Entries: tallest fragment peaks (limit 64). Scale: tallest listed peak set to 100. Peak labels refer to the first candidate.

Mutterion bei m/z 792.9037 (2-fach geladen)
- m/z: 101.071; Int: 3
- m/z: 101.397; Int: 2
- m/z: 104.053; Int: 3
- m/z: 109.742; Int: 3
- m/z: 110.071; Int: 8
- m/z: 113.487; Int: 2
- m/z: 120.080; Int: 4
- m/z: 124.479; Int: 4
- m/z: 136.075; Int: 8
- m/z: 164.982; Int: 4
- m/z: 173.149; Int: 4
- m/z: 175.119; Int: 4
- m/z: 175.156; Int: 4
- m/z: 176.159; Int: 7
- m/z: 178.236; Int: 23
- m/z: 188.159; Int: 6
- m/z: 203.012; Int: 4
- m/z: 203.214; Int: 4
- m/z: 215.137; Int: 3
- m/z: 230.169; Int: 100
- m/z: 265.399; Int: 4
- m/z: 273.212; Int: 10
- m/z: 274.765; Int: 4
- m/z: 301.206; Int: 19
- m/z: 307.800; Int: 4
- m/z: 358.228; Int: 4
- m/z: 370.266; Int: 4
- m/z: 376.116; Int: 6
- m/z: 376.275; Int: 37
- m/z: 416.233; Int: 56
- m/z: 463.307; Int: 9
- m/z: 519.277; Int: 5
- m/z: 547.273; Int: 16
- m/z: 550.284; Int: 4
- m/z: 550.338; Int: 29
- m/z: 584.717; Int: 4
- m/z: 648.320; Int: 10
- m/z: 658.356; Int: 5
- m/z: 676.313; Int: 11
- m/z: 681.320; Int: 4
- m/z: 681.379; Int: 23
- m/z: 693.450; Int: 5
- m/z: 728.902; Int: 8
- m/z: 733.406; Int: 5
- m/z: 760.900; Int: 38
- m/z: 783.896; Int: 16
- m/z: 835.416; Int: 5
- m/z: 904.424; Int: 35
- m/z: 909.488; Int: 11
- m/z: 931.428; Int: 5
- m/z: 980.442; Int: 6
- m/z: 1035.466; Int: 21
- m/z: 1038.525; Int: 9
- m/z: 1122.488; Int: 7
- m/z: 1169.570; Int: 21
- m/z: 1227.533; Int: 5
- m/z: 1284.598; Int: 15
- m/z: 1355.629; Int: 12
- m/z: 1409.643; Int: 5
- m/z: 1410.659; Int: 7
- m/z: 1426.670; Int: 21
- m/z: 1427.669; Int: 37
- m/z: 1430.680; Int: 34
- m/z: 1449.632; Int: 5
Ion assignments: y1 = 376.275 | y2 = 463.307 | y3 = 550.338 | y4 = 681.379 | y6 = 909.488 | y7 = 1038.525 | y8 = 1169.570 | y9 = 1284.598 | b1 = 301.206 | b2 = 416.233 | b3 = 547.273 | b4 = 676.313 | b6 = 904.424 | b7 = 1035.466 | b8 = 1122.488 | a1 = 273.212 | a3 = 519.277 | a4 = 648.320 | parent-H2O²⁺ = 783.896 | internal DME = 376.116 | M immonium = 104.053 | tag ion = 230.169
ID: (+229.16)-ADMEDLMSSK(+229.16), 0.99
PTMs: a TMT 6/10/11-plex tag on the N-terminus and a TMT 6/10/11-plex tag on K10 | Elemental formula: C60[13C]8H115N13[15N]2O23S2 | Calculated mass: 1583.7941 Da | Precursor mass error: -0.8 ppm | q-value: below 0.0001 | From protein: Myosin heavy chain 10 (MYH10, A0ABI7Z1Y0) | Protein's organism: Felis catus | Neutral mass: 1583.793 Da | Order not fixed by the main ion series: D5-L6

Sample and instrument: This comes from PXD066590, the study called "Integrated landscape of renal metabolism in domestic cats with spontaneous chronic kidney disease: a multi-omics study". Sample species: Felis catus. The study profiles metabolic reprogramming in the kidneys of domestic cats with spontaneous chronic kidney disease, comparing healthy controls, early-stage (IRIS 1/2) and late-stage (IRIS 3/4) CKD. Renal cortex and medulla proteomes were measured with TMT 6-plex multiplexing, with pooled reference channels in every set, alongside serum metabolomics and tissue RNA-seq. Experimental condition: material: kidney cortex. Protease for the digest: trypsin. Instrument for these spectra: Orbitrap Fusion Lumos.